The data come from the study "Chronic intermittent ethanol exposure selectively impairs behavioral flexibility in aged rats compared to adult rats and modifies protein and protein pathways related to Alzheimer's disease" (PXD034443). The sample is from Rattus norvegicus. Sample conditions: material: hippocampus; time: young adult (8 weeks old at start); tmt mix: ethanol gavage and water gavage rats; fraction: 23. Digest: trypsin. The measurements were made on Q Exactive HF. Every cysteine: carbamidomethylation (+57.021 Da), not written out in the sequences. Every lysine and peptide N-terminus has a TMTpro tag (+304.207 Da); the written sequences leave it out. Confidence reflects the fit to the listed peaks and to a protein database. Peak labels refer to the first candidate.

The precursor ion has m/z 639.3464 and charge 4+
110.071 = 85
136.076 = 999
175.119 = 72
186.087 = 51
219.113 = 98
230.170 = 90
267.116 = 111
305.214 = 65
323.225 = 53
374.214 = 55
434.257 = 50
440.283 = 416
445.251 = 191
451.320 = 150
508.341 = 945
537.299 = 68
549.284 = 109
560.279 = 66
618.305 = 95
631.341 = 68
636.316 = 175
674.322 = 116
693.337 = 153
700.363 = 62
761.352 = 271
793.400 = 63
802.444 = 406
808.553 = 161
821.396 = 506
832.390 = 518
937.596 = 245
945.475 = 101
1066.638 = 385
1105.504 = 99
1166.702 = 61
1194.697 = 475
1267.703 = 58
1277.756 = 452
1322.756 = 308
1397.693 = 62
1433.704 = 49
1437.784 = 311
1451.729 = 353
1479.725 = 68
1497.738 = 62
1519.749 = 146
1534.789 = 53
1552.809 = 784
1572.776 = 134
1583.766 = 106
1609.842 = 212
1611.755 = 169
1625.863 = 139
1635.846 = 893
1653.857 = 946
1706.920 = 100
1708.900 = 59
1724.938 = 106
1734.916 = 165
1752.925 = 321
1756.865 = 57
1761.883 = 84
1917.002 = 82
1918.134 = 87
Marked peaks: Y immonium (136.076); b9+ (1653.857); y2+ (508.341); b9-H2O+ (1635.846); b8+ (1552.809); b5+ (1194.697); y4+ (802.444); b4+ (1066.638); b10+ (1752.925); b7+ (1437.784); b6+ (1322.756); b3+ (937.596); b10-H2O+ (1734.916); b2+ (808.553); y1+ (451.320); a9+ (1625.863); a10+ (1724.938); cleaved tag (305.214); a5+ (1166.702); b8-H2O+ (1534.789)
What it could be:
  AKEEQQDDTVYMGK	confident
Modifications: only the fixed ones | Elemental formula: C92[13C]21H183N21[15N]6O36S | Precursor error: -0.1 ppm | Observed mass: 2553.356 Da | Order not shown by the fragments: A1-K2, Y11-M12